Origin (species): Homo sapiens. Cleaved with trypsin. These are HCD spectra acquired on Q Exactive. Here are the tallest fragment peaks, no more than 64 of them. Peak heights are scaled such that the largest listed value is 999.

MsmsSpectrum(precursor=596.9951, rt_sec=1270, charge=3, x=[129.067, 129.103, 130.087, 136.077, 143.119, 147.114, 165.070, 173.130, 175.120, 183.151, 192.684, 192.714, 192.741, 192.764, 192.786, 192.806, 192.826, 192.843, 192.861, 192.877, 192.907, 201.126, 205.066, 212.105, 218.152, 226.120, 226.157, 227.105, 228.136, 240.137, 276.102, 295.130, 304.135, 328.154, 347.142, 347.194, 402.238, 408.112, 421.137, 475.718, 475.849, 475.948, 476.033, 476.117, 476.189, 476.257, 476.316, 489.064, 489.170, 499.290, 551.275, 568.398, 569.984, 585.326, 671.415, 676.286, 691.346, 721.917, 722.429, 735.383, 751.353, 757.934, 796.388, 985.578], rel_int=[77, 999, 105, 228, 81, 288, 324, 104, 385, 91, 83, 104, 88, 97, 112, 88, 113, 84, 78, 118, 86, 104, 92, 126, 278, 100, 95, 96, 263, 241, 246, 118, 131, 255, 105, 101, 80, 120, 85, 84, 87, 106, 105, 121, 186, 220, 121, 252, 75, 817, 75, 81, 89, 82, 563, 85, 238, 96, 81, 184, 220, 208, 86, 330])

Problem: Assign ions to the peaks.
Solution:
* 147.114 = y1
* 218.152 = y2
* 347.194 = y3
* 671.415 = y6
* 985.578 = y10
* 721.917 = y14++
* 276.102 = b2
* 347.142 = b3
* 129.103 = y1-H2O
* 130.087 = y1-NH3
* 201.126 = y2-NH3
* 212.105 = b2-CH4SO
* 551.275 = b11-NH3++

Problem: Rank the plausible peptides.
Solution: {"M[Oxidation]QASIEKGGSLPKVEAK": "very high, 99%"}

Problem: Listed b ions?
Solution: b2 and b3.